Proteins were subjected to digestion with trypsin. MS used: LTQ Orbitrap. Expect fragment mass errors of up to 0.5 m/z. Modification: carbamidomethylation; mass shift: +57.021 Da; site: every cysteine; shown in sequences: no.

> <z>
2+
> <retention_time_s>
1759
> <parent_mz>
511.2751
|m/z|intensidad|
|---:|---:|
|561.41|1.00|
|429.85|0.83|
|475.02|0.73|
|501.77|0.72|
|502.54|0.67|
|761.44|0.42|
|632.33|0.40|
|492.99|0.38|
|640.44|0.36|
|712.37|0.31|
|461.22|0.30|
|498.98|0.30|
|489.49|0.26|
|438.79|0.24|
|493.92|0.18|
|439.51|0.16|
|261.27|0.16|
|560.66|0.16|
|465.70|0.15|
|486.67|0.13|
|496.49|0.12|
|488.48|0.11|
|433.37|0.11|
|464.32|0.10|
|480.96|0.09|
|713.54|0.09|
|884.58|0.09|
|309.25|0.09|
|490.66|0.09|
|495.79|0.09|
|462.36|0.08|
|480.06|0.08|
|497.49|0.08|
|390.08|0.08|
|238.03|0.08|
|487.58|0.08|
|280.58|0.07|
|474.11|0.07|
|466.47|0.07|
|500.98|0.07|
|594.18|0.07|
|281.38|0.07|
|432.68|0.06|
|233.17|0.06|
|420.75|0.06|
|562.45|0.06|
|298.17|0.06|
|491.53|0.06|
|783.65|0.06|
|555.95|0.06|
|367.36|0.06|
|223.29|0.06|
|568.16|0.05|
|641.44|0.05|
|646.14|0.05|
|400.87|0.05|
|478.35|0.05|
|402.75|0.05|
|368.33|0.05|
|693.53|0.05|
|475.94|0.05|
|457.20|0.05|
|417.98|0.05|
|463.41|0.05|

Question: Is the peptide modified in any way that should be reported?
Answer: Yes, this peptide has a heavy SILAC label on R9.

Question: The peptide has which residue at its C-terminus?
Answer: Residue: arginine (R).

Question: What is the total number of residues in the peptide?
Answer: The peptide is 9 residues long.

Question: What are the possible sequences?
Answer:
1. YPEAPPSVR[Label:13C(6)]	0.99

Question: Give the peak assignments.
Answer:
ion	m/z
y5+	561.41
y8++	429.85
precursor-H2O++	501.77
y7+	761.44
y6+	632.33
b4+	461.22
b2+	261.27
y4+	464.32
b4+ M+1	462.36
b3+	390.08
a2+	233.17
y5+ M+1	562.45
y3+	367.36

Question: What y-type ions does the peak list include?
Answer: y3, y4, y5, y6, y7 and y8.

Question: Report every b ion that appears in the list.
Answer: b2, b3 and b4.